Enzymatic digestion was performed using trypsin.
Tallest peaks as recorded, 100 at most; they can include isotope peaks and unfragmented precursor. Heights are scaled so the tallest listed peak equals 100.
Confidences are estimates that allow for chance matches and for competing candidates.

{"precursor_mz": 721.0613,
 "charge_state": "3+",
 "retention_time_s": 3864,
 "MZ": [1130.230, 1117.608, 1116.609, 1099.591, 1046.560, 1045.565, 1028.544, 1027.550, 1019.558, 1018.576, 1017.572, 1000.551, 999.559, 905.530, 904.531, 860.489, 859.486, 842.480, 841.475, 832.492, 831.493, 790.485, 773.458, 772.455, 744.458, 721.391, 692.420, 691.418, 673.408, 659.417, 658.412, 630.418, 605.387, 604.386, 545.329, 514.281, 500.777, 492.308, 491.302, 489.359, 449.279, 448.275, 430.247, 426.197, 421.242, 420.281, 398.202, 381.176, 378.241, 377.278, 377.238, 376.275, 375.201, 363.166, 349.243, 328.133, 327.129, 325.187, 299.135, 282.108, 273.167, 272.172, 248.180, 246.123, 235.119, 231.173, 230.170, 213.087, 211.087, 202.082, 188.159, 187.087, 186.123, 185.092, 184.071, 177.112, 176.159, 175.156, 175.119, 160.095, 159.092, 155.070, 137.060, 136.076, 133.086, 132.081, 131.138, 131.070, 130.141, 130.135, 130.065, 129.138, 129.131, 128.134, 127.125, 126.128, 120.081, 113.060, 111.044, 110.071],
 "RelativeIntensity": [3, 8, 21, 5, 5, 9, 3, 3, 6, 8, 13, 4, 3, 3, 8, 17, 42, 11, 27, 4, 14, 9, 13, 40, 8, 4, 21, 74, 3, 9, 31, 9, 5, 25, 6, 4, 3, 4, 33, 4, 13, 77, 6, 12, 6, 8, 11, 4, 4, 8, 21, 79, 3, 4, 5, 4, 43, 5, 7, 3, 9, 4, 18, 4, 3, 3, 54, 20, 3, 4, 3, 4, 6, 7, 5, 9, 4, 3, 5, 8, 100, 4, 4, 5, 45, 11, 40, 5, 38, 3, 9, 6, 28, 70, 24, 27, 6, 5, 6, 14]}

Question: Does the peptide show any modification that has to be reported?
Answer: Yes, the following: a TMT 6/10/11-plex tag on the N-terminus and a TMT 6/10/11-plex tag on K15.

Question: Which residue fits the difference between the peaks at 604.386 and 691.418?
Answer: Gap: 87.032 | Match: serine (S) | Residue mass: 87.032

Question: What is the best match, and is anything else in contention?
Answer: (tmt)-FAPLNSWPDNVSLDK(tmt)
How sure: very high, 99%
Other contenders: n/a

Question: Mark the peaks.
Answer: 120.08: imm(F), 126.13: tag reporter, 127.13: tag reporter, 128.13: tag reporter, 129.13: tag reporter, 129.14: tag reporter, 130.14: tag reporter, 130.14: tag reporter, 131.14: tag reporter, 159.09: imm(W), 160.10: imm(W) iso1, 184.07: int(NS-H2O), 185.09: int(PD-CO), 202.08: int(NS), 213.09: int(PD), 230.17: intact tag, 231.17: intact tag iso1, 325.19: int(PLN), 327.13: int(PDN), 328.13: int(PDN) iso1, 349.24: a(1), 376.28: y(1), 377.24: b(1), 377.28: y(1) iso1, 378.24: b(1) iso1, 420.28: a(2), 426.20: int(PDNV), 448.28: b(2), 449.28: b(2) iso1, 491.30: y(2), 492.31: y(2) iso1, 545.33: b(3), 604.39: y(3), 605.39: y(3) iso1, 630.42: a(4), 658.41: b(4), 659.42: b(4) iso1, 673.41: y(4)-H2O, 691.42: y(4), 692.42: y(4) iso1, 744.46: a(5), 772.46: b(5), 773.46: b(5) iso1, 790.49: y(5), 831.49: a(6), 832.49: a(6) iso1, 841.48: b(6)-H2O, 842.48: b(6)-H2O iso1, 859.49: b(6), 860.49: b(6) iso1, 904.53: y(6), 905.53: y(6) iso1, 1017.57: a(7), 1018.58: a(7) iso1, 1019.56: y(7), 1027.55: b(7)-H2O, 1045.57: b(7), 1046.56: b(7) iso1, 1099.59: y(8)-NH3, 1116.61: y(8), 1117.61: y(8) iso1